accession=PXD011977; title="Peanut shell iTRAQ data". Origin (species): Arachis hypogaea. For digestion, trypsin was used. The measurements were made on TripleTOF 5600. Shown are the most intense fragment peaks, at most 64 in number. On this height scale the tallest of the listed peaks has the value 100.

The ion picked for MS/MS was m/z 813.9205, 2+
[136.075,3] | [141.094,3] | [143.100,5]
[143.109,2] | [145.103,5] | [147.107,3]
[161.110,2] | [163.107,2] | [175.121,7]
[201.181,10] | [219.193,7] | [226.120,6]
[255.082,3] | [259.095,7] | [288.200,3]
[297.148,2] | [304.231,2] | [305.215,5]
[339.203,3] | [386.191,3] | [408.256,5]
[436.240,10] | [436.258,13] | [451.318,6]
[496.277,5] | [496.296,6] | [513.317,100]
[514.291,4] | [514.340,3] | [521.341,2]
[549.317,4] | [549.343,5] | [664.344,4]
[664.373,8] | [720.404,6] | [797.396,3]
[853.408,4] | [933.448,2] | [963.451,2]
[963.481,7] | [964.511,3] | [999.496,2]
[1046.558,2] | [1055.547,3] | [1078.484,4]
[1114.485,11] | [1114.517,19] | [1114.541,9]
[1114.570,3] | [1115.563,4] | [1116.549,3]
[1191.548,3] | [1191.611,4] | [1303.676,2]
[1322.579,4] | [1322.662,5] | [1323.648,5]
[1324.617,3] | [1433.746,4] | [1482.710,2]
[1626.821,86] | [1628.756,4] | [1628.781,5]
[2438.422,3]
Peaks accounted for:
y1: 175.121
y2: 288.200
y4: 513.317
y8: 963.481
y9: 1078.484
y10: 1191.611
b1: 436.258
b2: 549.343
b3: 664.373
b6: 999.496
b7: 1114.517
y4-NH3: 496.296
a1: 408.256
a2: 521.341
PQI internal: 339.203
intact tag: 305.215
Suggested sequence: (itraq8)-MLDMGFDPQIR
Probability correct: 99%
Modifications: an iTRAQ 8-plex tag on the N-terminus
Molecular formula: C64[13C]7H115N18[15N]O20S2
Calculated monoisotopic mass: 1625.8212 Da
Precursor mass error: +3.2 ppm
Backbone bonds with an ion: 7 of 10
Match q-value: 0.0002
Precursor neutral mass: 1625.826 Da